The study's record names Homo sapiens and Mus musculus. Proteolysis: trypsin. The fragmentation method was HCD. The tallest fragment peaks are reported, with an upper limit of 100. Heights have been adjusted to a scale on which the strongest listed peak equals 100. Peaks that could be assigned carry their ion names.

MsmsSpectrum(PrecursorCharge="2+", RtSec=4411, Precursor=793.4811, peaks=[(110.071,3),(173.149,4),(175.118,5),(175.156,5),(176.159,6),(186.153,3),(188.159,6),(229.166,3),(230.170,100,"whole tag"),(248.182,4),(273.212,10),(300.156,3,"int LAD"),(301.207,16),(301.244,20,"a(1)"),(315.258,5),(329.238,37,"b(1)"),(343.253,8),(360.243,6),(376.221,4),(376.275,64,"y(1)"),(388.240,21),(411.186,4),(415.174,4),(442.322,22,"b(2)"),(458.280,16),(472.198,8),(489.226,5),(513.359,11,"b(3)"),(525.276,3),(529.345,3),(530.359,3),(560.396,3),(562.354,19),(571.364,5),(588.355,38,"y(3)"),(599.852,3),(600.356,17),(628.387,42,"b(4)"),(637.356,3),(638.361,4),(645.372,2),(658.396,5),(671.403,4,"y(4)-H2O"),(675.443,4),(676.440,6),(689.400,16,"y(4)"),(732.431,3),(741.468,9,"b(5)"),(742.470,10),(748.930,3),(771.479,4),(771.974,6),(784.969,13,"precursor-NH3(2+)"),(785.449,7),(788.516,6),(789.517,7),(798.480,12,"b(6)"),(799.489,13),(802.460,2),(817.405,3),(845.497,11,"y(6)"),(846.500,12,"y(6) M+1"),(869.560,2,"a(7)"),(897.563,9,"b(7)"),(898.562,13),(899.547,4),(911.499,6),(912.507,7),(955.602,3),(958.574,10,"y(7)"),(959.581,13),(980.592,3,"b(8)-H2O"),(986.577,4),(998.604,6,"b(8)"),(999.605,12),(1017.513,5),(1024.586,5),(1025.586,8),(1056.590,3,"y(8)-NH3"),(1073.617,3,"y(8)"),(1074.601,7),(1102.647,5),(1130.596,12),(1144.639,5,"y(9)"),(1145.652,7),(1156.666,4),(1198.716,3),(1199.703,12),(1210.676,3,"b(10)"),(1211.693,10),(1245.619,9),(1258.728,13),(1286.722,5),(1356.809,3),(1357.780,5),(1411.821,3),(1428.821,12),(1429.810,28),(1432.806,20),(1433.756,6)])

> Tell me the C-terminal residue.
Lysine [K].

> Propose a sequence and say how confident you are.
{"[+229.1629]-VLADLGVTPDK[+229.1629]": 0.99}